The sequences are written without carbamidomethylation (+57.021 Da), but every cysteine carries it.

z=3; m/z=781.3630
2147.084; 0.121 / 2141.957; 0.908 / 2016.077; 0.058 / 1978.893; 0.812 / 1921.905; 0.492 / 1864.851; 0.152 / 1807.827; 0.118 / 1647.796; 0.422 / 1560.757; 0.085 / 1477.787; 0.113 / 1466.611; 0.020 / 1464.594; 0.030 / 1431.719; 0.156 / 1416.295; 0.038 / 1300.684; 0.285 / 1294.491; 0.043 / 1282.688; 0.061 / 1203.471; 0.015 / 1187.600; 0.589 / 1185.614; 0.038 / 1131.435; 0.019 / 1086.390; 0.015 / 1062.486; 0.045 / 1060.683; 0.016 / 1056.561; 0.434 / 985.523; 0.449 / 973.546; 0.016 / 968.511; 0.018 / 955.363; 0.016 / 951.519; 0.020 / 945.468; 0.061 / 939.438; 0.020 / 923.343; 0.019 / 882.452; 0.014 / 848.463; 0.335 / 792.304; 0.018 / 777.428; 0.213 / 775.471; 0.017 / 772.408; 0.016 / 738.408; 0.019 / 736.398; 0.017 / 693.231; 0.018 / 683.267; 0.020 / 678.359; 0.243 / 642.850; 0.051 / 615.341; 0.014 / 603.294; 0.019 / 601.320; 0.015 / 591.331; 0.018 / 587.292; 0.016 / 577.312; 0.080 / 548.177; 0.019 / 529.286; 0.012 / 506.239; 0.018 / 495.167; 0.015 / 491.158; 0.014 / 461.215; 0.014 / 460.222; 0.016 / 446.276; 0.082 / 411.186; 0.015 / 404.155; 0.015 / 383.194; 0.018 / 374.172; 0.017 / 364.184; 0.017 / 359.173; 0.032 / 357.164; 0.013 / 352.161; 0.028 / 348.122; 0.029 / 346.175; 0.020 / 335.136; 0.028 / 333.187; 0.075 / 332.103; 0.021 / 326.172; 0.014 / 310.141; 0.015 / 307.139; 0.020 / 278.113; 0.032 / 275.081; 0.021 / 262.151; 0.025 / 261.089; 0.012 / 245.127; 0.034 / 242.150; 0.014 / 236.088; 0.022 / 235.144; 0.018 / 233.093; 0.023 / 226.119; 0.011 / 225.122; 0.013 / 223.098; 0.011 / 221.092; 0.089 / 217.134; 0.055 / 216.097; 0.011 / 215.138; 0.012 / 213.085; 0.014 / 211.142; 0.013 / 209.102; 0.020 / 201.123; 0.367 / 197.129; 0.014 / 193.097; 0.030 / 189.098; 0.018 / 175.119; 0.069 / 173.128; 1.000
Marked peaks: 175.119 -> y1 +R | 262.151 -> y2 +S | 333.187 -> y3 +A | 446.276 -> y4 +L | 577.312 -> y5 +M | 678.359 -> y6 +T | 777.428 -> y7 +V | 848.463 -> y8 +A | 985.523 -> y9 +H | 1056.561 -> y10 +A | 1187.600 -> y11 +M | 1300.684 -> y12 +L | 1431.719 -> y13 +M | 1560.757 -> y14 +E | 1647.796 -> y15 +S | 1807.827 -> y16 +C | 1864.851 -> y17 +G | 1978.893 -> y19 +GG | 2141.957 -> y20 +Y | 201.123 -> b2 +TV | 364.184 -> b3 +Y | 245.127 -> y2-NH3 | 1062.486 -> y20-H2O 2+ | 346.175 -> b3-H2O | 460.222 -> b5-H2O | 173.128 -> a2 | 193.097 -> internal-YG-CO | 209.102 -> internal-AH | 221.092 -> internal-YG | 233.093 -> internal-TM | 261.089 -> internal-EM | 275.081 -> internal-GGC | 278.113 -> internal-YGG | 332.103 -> internal-GGGC | 335.136 -> internal-YGGG | 348.122 -> internal-SEM | 374.172 -> internal-EML
What it could be:
1) TVYGGGCSEMLMAHAVTMLASR | confident
Elemental formula: C97H160N28O31S4
Calculated mass: 2341.0687 Da
Mass error: -0.7 ppm
Explained intensity: 79%
Cleavages seen: 19 of 21
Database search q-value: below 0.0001
Protein match: T-complex protein 1 subunit beta (Cct2, Q5XIM9)
Position in protein: 406-427
Organism: Rattus norvegicus
Measured neutral mass: 2341.067 Da

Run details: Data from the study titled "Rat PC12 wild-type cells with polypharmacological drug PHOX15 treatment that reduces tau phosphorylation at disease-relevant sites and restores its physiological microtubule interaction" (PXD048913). The sample was sourced from Rattus norvegicus. Proteolytic enzyme: trypsin. The mass spectrometer used for acquisition was Q Exactive.